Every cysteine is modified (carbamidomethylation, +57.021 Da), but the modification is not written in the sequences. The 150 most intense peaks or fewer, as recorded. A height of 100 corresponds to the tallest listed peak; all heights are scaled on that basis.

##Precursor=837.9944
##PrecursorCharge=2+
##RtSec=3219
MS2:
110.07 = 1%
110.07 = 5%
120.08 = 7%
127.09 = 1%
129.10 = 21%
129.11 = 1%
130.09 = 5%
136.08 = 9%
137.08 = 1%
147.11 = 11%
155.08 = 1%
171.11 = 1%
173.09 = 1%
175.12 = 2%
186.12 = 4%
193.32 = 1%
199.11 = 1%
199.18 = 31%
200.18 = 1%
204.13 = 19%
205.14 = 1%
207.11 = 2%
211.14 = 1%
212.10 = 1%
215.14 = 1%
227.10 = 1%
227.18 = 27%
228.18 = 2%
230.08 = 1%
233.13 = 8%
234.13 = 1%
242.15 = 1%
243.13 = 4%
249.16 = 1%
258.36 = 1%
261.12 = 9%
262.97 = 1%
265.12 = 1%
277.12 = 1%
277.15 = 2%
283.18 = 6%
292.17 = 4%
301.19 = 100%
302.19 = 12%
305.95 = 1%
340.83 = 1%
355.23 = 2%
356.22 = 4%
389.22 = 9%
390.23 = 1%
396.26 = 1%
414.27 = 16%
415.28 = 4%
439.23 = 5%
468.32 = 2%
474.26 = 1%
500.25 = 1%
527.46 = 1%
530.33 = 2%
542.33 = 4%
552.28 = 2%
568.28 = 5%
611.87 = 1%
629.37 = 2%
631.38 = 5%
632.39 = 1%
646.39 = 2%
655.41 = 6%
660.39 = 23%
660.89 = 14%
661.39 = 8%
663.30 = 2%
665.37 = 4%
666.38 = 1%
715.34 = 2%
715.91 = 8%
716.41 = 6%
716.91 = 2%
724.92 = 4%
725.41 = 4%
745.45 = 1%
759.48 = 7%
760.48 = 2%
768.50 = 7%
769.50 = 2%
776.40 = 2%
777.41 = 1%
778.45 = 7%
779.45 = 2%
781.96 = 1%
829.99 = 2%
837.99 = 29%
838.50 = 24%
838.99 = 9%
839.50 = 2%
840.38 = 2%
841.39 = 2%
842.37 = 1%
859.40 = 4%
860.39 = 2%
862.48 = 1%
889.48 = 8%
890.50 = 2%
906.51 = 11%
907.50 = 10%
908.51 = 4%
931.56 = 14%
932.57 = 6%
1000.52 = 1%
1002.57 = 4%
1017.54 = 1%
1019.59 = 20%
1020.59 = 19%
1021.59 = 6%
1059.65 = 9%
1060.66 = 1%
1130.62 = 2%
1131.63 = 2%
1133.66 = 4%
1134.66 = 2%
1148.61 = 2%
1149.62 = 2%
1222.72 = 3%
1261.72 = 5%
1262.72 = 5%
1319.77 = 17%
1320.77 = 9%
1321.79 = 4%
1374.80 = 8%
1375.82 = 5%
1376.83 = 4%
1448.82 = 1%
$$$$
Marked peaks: {"301.19": "y3", "199.18": "a2", "837.99": "precursor(2+)", "227.18": "b2", "838.50": "precursor(2+) 13C", "660.39": "y11(2+)", "129.10": "y1-H2O", "204.13": "y2", "1319.77": "y11", "414.27": "y4", "931.56": "y8", "660.89": "y11(2+) 13C", "302.19": "y3 13C", "147.11": "y1", "389.22": "int PYK", "838.99": "precursor(2+) 13C2", "136.08": "Y immonium", "1320.77": "y11 13C", "261.12": "int PY", "1059.65": "y9", "715.91": "y12-H2O(2+)", "1374.80": "b11", "233.13": "int PY-CO", "661.39": "y11(2+) 13C2", "889.48": "b7-H2O", "778.45": "int PYKYLL", "768.50": "y7", "655.41": "y6", "716.41": "y12-H2O(2+) 13C", "283.18": "y3-H2O", "932.57": "y8 13C", "130.09": "y1-NH3", "1262.72": "b10 13C", "1261.72": "b10", "1002.57": "b8-H2O", "356.22": "b3", "292.17": "int YK", "665.37": "int PYKYL", "725.41": "y12(2+) 13C", "724.92": "y12(2+)", "243.13": "int LE", "542.33": "y5", "186.12": "y2-H2O", "1133.66": "b9", "415.28": "y4 13C", "1222.72": "y10", "839.50": "precursor(2+) 13C3", "277.15": "int YL", "779.45": "int PYKYLL 13C", "355.23": "int LLQ", "552.28": "int PYKY", "1134.66": "b9 13C", "769.50": "y7 13C", "716.91": "y12-H2O(2+) 13C2", "468.32": "int LLQL", "228.18": "b2 13C", "530.33": "y9(2+)", "1448.82": "y12", "1060.66": "y9 13C", "396.26": "y4-H2O", "200.18": "a2 13C", "155.08": "int PG", "611.87": "y10(2+)", "249.16": "int YL-CO", "242.15": "int LQ", "215.14": "int LE-CO", "234.13": "int PY-CO 13C", "205.14": "y2 13C", "199.11": "int EP-CO", "227.10": "int EP", "137.08": "Y immonium 13C", "211.14": "int LP", "127.09": "int PG-CO"}
Best match: LLEPYKYLLQLPGK
Estimated probability: 0.99
Next best: none
Modified residues: none
Share of listed intensity explained: 77%
From protein: Geranylgeranyl pyrophosphate synthase (GGPS1, O95749)
Residues: 12-25
Protein's organism: Homo sapiens
Observed mass: 1673.974 Da

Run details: Sample organism: Homo sapiens. Ions fragmented via HCD.